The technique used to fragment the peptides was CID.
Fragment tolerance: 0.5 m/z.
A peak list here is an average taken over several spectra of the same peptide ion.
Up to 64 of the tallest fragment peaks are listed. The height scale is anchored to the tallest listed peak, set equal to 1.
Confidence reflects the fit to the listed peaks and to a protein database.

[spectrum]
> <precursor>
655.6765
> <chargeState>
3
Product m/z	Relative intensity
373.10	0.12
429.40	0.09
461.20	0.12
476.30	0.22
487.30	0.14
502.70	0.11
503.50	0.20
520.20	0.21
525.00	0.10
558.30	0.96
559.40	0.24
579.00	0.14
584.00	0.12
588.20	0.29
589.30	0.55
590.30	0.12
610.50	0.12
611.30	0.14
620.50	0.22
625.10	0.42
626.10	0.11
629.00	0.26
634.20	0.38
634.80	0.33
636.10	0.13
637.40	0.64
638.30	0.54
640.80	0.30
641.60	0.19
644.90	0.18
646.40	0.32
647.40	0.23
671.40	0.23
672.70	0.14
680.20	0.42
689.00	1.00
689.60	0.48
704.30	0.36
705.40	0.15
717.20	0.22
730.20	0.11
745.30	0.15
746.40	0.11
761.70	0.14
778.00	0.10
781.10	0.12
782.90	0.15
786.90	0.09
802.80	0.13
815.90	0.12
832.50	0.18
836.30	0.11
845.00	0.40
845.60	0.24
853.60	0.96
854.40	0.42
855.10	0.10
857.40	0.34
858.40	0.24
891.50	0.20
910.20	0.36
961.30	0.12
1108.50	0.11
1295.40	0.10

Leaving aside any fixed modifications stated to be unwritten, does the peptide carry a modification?
Yes. Modification entry: oxidation on M9.

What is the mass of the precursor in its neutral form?
Take the m/z, subtract 1.00728, multiply what remains by 3, and you get 1964.008 Da.

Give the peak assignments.
- y3+ +LLK, 373.10
- y4+ +N, 487.30
- y5+ +A, 558.30
- y6+ +L, 671.40
- y7+ +W, 857.40
- y7++, 429.40
- y8++ +M[+15.9949], 502.70
- y10++ +DE, 625.10
- y11++ +Q, 689.00
- y12++ +I, 745.30
- y13++ +A, 781.10
- y14++ +Q, 845.00
- b4+, 476.30
- b5+ +I, 589.30
- b6+ +Q, 717.20
- b7+ +D, 832.50
- b8+ +E, 961.30
- b9+ +M[+15.9949], 1108.50
- b11++ +WL, 704.30
- b14++ +ANL, 853.60
- b15++ +L, 910.20
- y5+ iso1, 559.40
- b5+ iso1, 590.30
- y7+ iso1, 858.40

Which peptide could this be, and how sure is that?
YIQAIQDEM[+15.9949]WLANLLK
Confidence: very high